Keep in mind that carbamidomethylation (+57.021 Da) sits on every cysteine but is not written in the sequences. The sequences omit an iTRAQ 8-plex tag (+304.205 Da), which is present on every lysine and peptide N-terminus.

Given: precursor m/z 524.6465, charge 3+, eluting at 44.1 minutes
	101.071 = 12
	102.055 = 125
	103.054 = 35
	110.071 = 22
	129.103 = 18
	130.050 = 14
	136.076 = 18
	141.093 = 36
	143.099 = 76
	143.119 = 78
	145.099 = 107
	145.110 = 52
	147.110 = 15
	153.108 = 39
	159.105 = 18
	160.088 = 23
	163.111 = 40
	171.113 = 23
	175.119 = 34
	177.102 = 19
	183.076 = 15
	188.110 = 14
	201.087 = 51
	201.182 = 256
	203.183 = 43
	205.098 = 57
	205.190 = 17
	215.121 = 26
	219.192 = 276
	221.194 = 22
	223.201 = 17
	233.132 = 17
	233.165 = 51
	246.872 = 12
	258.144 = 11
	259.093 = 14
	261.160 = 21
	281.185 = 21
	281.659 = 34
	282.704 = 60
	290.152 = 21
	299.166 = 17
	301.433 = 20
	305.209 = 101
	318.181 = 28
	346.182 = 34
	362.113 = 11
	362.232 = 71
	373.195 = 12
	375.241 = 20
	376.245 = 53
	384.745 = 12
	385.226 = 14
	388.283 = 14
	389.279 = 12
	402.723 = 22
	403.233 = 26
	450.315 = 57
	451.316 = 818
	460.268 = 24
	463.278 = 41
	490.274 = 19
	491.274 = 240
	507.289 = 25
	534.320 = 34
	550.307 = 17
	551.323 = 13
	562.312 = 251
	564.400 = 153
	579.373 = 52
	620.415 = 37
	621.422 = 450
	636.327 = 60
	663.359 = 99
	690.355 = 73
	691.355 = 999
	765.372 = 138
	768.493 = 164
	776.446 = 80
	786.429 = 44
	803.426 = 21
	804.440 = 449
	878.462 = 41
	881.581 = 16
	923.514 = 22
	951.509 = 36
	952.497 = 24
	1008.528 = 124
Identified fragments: 451.32: y1; 564.40: y2; 282.70: y2^2+; 621.42: y3; 768.49: y4; 384.75: y4^2+; 881.58: y5; 362.23: b1; 491.27: b2; 562.31: b3; 691.36: b4; 804.44: b5; 951.51: b6; 1008.53: b7; 786.43: b5-H2O; 463.28: a2; 534.32: a3; 663.36: a4; 776.45: a5; 923.51: a6; 143.12: internal-GL-CO; 171.11: internal-GL; 177.10: internal-FG-CO; 183.08: internal-EA-H2O; 201.09: internal-EA; 205.10: internal-FG; 233.17: internal-LF-CO; 261.16: internal-LF; 318.18: internal-LFG; 102.06: imm(E); 305.21: whole tag
Likeliest peptide: GEAELFGLK
Est. probability: 0.99
Other candidates: -
Modified residues: only the fixed ones
Formula: C58[13C]14H118N16[15N]2O20
Calculated mass: 1570.9180 Da
Share of listed intensity explained: 68%
Protein: Uncharacterized protein (C7M84_000895, A0A3R7QW30)
Protein positions: 225-233
Species: Penaeus vannamei
Residues whose order the peaks leave open: none

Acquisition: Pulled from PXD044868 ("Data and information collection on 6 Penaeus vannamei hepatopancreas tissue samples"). Species: Penaeus vannamei. Experimental condition: material: hepatopancreas; treatment: white spot syndrome virus infection; time: 12 h post infection. Proteins were proteolysed with trypsin. Acquisition instrument: Q Exactive HF.